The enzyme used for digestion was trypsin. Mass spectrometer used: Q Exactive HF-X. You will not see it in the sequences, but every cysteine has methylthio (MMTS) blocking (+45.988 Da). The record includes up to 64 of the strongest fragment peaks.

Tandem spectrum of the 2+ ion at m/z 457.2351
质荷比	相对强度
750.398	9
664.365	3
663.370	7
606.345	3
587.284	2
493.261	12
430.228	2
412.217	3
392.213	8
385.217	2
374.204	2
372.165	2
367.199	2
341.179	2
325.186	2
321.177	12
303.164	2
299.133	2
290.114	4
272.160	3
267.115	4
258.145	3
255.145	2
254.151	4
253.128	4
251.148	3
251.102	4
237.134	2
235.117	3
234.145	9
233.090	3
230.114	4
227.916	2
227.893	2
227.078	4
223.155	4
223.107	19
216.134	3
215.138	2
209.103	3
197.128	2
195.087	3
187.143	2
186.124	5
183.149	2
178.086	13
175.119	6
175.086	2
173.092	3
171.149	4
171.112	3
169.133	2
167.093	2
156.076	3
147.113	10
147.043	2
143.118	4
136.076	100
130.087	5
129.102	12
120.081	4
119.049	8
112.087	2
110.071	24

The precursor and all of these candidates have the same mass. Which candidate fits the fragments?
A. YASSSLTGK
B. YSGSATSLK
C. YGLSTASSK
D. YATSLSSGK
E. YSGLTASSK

Option E. How many b and y ions match? 2 for A, 5 for B, 6 for C, 2 for D and 9 for E.

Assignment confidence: high, 99%
Ion assignments:
mz,ion
129.102,y1-H2O+
130.087,y1-NH3+
136.076,Imm-Y
143.118,int. GL-CO
147.113,y1+
171.112,int. GL
173.092,int. TA
187.143,int. LT-CO
197.128,int. LT-H2O
215.138,int. LT
216.134,y2-H2O+
223.107,a2+
233.090,b2-H2O+
234.145,y2+
251.102,b2+
254.151,int. GLT-H2O
258.145,int. SGL
272.160,int. GLT
290.114,b3-H2O+
303.164,y3-H2O+
321.177,y3+
374.204,y4-H2O+
392.213,y4+
493.261,y5+
606.345,y6+
663.370,y7+
750.398,y8+